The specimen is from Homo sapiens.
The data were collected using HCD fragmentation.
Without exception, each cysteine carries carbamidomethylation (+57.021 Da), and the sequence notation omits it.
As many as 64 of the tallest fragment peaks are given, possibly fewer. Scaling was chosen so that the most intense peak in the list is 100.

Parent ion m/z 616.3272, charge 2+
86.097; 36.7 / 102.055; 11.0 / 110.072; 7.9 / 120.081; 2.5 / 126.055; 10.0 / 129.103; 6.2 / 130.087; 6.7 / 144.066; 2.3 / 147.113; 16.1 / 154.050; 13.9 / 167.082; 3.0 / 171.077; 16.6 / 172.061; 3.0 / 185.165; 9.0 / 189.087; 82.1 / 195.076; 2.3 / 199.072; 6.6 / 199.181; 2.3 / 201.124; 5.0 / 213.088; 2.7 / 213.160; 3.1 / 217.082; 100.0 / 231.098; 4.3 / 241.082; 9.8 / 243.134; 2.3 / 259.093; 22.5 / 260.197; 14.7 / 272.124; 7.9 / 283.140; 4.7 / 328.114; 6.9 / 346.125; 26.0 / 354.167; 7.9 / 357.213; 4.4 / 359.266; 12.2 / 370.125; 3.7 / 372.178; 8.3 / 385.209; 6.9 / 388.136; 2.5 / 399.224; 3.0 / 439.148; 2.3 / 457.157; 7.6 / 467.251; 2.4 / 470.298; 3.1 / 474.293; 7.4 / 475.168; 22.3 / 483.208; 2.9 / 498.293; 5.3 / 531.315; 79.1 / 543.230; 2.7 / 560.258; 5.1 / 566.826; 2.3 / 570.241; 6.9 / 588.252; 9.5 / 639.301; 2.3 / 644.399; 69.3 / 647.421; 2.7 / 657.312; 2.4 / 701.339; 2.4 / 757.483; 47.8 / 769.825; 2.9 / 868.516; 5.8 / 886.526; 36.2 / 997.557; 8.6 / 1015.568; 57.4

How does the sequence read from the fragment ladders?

At charge 2+, a precursor m/z of 616.3272 gives a neutral mass of 1230.640 Da.

From a start of water plus a proton (19.018), the y ions read from the C-terminal end:
y1 147.113: +128.095 = K
y2 260.197: +113.084 = L/I
y3 359.266: +99.069 = V
y4 474.293: +115.027 = D
y5 531.315: +57.022 = G
y6 644.399: +113.084 = L/I
y7 757.483: +113.084 = L/I
y8 886.526: +129.043 = E
y9 1015.568: +129.042 = E
Interval from the last y ion to the full peptide (MH+): 216.08 = a gap that fits D + T, or E + S (order open)

b-ion ladder, read starting at the N-terminus, from a single proton (1.007):
b2 217.082: +216.075 = a gap that fits D + T, or E + S (order open)
b3 346.125: +129.043 = E
b4 475.168: +129.043 = E
b5 588.252: +113.084 = L/I
b6 701.339: +113.087 = L/I

That gives {216.075}EELLGDVLK; these steps do not settle the rest. L = Leu or Ile.

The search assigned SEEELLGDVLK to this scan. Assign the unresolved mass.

SE accounts for the 216.075 gap (calc. 216.075).
Peptide mass: 1230.634 Da (calculated).

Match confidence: 0.99
Peak assignments: {"imm(L/I)": 86.097, "imm(E)": 102.055, "y1-H2O": 129.103, "y1-NH3": 130.087, "y1": 147.113, "internal VL-CO": 185.165, "a2": 189.087, "b2-H2O": 199.072, "internal VL": 213.160, "b2": 217.082, "internal EE-CO": 231.098, "internal EE-H2O": 241.082, "internal EL": 243.134, "internal EE": 259.093, "y2": 260.197, "internal GDV": 272.124, "b3-H2O": 328.114, "b3": 346.125, "internal EEL-H2O": 354.167, "y3": 359.266, "internal EEE-H2O": 370.125, "internal EEL": 372.178, "internal LGDV": 385.209, "internal EEE": 388.136, "internal LLGD": 399.224, "b4-H2O": 457.157, "y4": 474.293, "b4": 475.168, "y5": 531.315, "a5": 560.258, "b5-H2O": 570.241, "b5": 588.252, "y6": 644.399, "b6": 701.339, "y7": 757.483, "y8-H2O": 868.516, "y8": 886.526, "y9-H2O": 997.557, "y9": 1015.568}